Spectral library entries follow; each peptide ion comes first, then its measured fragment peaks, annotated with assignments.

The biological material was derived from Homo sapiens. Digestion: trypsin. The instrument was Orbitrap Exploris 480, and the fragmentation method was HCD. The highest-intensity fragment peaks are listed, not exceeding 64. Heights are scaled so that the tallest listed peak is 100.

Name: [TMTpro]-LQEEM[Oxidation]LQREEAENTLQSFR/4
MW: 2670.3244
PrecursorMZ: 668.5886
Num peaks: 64
110.071 6
112.087 6 imm(R-NH3)
115.087 6
120.081 20 imm(F)
136.076 9
158.092 13 y1-NH3
169.133 6
171.076 6
175.119 40 y1
187.144 11
188.103 5 int(NT-CO)
198.087 12 int(NT-H2O)
201.087 6 int(EA)
207.113 9 int(SF-CO)
216.098 11 int(NT)
230.170 13
235.108 5 int(SF)
241.082 12
242.150 6 int(LQ)
273.682 6
305.161 12 y2-NH3
305.214 16 whole tag
322.187 12 y2
390.303 11 a1
392.192 8 y3-NH3
409.219 44 y3
418.298 60 b1
435.325 12
451.320 10
502.240 5
519.267 13 y4-H2O
520.250 21 y4-NH3
537.278 100 y4
546.357 34 b2
647.409 5 a3
650.362 49 y5
675.400 29 b3
707.386 6
739.382 7 b9++
751.409 19 y6
757.910 8
771.908 19
789.909 6
795.393 5 b10-NH3++
803.906 25 b10++
804.444 10 b4
807.426 11
825.428 5
839.425 11 b11++
847.440 6 y7-H2O
848.427 6 y7-NH3
857.951 9
860.932 6 y14++
865.452 19 y7
871.947 18
893.941 5
902.450 6
903.947 18 b12++
928.968 16
951.477 6 b5
960.968 11 b13++
970.490 6
994.495 5 y8
1586.761 5
Probability: 0.99

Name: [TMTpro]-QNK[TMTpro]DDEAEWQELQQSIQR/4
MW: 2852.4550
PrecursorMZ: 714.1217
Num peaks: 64
136.062 5
152.057 16
159.092 100 imm(W)
170.060 13
175.119 34 y1
187.086 10
204.113 6
230.170 15
240.098 9 int(QE-H2O)
241.082 8
242.150 6 int(LQ)
252.161 6
258.108 17 int(QE)
259.092 10
286.151 9 y2-NH3
298.118 17
301.695 5
303.177 13 y2
305.214 11 whole tag
315.145 8 int(WQ)
356.193 9
365.724 16
387.150 5
406.262 12
416.262 7 y3
430.245 28
433.273 13 b1
451.320 5
490.313 15 b3++
494.767 11
503.293 25 y4
547.826 17 b4++
602.383 31
605.339 35 b5++
614.324 6 y5-NH3
619.337 5
631.352 34 y5
655.863 6
669.861 45 b6++
691.382 8
705.379 38 b7++
730.442 20
742.384 12 y6-NH3
755.904 17
759.410 38 y6
769.400 7
769.900 90 b8++
848.943 7
859.485 8
862.940 9 b9++
872.495 27 y7
926.969 6 b10++
984.519 6 y8-NH3
988.527 20
991.489 5 b11++
1001.537 28 y8
1054.554 6
1087.595 9
1112.573 8 y9-NH3
1129.596 11 y9
1254.634 5
1273.637 7
1382.672 7
1383.676 11
Probability: 0.99